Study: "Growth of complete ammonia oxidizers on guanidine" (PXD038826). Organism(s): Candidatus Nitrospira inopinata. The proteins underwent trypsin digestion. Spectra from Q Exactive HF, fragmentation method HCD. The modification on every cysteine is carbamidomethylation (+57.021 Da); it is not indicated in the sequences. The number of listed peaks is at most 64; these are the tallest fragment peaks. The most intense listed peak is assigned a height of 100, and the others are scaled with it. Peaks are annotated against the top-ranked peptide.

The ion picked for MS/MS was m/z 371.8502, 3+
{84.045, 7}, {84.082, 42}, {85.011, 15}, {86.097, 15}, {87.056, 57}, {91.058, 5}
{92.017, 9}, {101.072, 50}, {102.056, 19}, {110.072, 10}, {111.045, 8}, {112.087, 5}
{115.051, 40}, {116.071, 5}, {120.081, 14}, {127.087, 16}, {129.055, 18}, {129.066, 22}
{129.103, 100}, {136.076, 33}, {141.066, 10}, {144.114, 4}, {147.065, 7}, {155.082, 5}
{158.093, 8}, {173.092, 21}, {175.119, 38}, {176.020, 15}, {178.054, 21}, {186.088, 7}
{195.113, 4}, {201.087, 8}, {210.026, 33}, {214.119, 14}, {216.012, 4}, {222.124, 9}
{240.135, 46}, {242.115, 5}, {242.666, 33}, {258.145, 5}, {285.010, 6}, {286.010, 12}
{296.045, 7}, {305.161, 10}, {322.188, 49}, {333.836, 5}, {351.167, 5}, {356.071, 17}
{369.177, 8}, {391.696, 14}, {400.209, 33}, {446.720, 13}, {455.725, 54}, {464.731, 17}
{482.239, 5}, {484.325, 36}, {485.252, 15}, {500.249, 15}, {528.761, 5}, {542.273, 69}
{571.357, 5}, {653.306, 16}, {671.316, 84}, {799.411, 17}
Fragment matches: immonium E-H2O at 84.045, immonium K-NH3 at 84.082, a2 at 87.056, internal-GA-CO at 101.072, immonium E at 102.056, immonium R-NH3 at 112.087, b2 at 115.051, immonium F at 120.081, internal-GA at 129.066, immonium Y at 136.076, a3 at 158.093, internal-AE-CO at 173.092, y1 at 175.119, b3 at 186.088, internal-AE at 201.087, internal-EK-H2O at 240.135, internal-EK at 258.145, y2-NH3 at 305.161, y2 at 322.188, y8^3 at 333.836, y6-NH3^2 at 391.696, y6^2 at 400.209, y7-H2O^2 at 455.725, y7^2 at 464.731, y3 at 485.252, y8^2 at 500.249, y9^2 at 528.761, y4 at 542.273, y5-H2O at 653.306, y5 at 671.316, y6 at 799.411
Top hit: GGAEKEGYFR, 0.99
Modified residues: none
Molecular formula: C49H72N14O16
Precursor mass error: +3.3 ppm
Backbone bonds with an ion: 9 of 9
Stretches of unproven order: none